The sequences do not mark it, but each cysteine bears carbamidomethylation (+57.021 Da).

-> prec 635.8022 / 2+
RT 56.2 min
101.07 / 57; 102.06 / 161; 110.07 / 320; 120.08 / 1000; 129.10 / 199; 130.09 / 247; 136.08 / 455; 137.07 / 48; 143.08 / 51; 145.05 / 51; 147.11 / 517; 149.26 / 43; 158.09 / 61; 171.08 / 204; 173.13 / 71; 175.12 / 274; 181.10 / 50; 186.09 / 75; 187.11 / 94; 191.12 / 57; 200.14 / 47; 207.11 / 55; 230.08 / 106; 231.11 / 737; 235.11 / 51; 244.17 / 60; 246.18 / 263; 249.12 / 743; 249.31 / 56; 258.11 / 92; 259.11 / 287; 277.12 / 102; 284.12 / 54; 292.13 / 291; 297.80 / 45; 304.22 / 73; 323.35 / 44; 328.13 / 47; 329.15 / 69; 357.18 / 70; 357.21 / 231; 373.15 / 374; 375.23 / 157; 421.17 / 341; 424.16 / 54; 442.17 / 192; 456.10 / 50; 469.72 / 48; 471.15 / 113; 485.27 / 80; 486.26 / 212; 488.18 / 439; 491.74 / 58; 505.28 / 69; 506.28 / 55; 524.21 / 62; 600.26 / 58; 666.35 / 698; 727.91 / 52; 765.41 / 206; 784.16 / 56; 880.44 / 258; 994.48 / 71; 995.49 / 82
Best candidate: EFNDVYQEVK
Confidence: 99%
Elemental formula: C57H83N13O20
Calculated monoisotopic mass: 1269.5877 Da
Intensity explained: 69%
Bonds covered: 7 of 9
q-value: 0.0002
Termini: one end was not made by the enzyme
Stretches of unproven order: E1-F2, Y6-Q7
Peak identities: Q immonium = 101.07 | a1 = 102.06 | F immonium = 120.08 | y1-H2O = 129.10 | y1-NH3 = 130.09 | Y immonium = 136.08 | y1 = 147.11 | internal ND = 230.08 | y2 = 246.18 | a2 = 249.12 | internal QE = 258.11 | b2-H2O = 259.11 | b2 = 277.12 | internal YQ = 292.13 | internal NDV = 329.15 | internal QEV = 357.18 | y3-H2O = 357.21 | b3-H2O = 373.15 | y3 = 375.23 | internal YQE = 421.17 | y4-H2O = 485.27 | y4-NH3 = 486.26 | b4-H2O = 488.18 | y5 = 666.35 | y6 = 765.41 | y7 = 880.44 | y8 = 994.48 | y8 isotope = 995.49

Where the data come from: Origin (species): Homo sapiens. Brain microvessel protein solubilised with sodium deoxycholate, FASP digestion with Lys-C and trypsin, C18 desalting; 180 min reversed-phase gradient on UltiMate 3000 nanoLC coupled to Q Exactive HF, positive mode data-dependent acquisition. Sample details: material: brain microvessels; extract: tryptic peptides (FASP). Protease: trypsin. Fragment spectra were generated by HCD and measured on Q Exactive HF.